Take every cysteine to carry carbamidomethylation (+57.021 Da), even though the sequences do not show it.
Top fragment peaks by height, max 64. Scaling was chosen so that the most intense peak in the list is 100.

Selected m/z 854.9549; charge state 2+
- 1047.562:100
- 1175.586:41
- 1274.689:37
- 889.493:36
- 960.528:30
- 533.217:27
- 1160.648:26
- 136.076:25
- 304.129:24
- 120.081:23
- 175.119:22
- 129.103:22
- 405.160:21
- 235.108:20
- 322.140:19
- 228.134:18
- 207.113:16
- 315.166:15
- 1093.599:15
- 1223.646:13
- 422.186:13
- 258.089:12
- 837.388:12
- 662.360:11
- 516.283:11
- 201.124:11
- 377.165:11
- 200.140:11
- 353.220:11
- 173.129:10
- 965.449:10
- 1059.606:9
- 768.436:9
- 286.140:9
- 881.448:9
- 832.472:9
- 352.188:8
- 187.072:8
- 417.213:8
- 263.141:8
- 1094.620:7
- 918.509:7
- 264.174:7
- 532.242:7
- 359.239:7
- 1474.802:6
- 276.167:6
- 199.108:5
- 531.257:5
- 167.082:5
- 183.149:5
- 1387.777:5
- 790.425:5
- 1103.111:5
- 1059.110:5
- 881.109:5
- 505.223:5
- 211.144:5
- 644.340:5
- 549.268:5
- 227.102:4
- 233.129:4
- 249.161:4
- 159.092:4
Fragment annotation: 175.119 (y1), 276.167 (y2), 832.472 (y7), 889.493 (y8), 960.528 (y9), 1160.648 (y11), 1274.689 (y12), 1387.777 (y13), 1474.802 (y14), 235.108 (b2), 322.140 (b3), 549.268 (b5), 304.129 (b3-H2O), 417.213 (b4-H2O), 531.257 (b5-H2O), 532.242 (b5-NH3), 644.340 (b6-H2O), 207.113 (a2), 173.129 (int. SI-CO), 200.140 (int. IN-CO), 201.124 (int. SI), 228.134 (int. IN), 315.166 (int. SIN), 136.076 (immonium Y)
Sequence: AYSINISAGGLCLLTR (prob. 65%); else AYSINLSAGGLCLLTR (prob. 30%)
The I/L forms fit the peaks equally well.
Neutral mass: 1707.895 Da

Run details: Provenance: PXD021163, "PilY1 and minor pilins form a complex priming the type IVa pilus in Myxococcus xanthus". Sampled organism(s): Myxococcus xanthus DK 1622. Sample details: strain: DK1622 derivative. Proteins were digested with trypsin. The spectra were recorded on Q Exactive.